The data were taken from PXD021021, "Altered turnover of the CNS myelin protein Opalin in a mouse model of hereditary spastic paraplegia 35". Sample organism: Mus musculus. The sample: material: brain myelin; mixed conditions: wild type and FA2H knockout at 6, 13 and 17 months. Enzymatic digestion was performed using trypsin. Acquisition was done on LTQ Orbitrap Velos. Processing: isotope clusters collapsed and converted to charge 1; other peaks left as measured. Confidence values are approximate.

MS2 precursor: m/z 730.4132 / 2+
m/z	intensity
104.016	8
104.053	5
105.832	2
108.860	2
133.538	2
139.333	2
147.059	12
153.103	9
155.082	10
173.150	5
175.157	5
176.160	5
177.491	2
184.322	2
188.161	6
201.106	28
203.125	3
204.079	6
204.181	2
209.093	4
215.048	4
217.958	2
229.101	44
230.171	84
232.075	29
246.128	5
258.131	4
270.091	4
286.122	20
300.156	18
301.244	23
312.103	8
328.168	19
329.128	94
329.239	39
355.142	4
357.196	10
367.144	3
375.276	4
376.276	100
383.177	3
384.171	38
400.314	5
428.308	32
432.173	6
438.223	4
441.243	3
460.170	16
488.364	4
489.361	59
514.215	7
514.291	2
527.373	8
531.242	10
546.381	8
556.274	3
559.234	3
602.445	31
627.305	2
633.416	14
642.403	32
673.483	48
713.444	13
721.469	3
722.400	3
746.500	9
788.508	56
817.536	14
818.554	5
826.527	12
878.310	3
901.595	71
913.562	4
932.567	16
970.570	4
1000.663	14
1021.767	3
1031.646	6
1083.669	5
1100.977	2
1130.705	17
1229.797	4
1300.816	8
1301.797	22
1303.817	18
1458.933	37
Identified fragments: 376.276: y1, 489.361: y2, 602.445: y3, 673.483: y4, 788.508: y5, 901.595: y6, 1000.663: y7, 232.075: b2, 329.128: b3, 460.170: b4, 559.234: b5, 147.059: a1, 204.079: a2, 432.173: a4, 531.242: a5, 155.082: GP internal, 201.106: PM-CO internal, 229.101: PM internal, 286.122: GPM internal, 300.156: LDA internal, 328.168: PMV internal, 104.053: imm. M, 230.171: tag ion
Proposed peptides:
1. C(+71.04)GPMVLDALIK(+229.16)	99%
PTMs: propionamide on C1 and a TMT 6/10/11-plex tag on K11
Theoretical neutral mass: 1458.8141 Da
Precursor mass error: -1.6 ppm
Bonds covered: 9 of 10
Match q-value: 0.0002
Measured neutral mass: 1458.812 Da
Order not fixed by the main ion series: C1-G2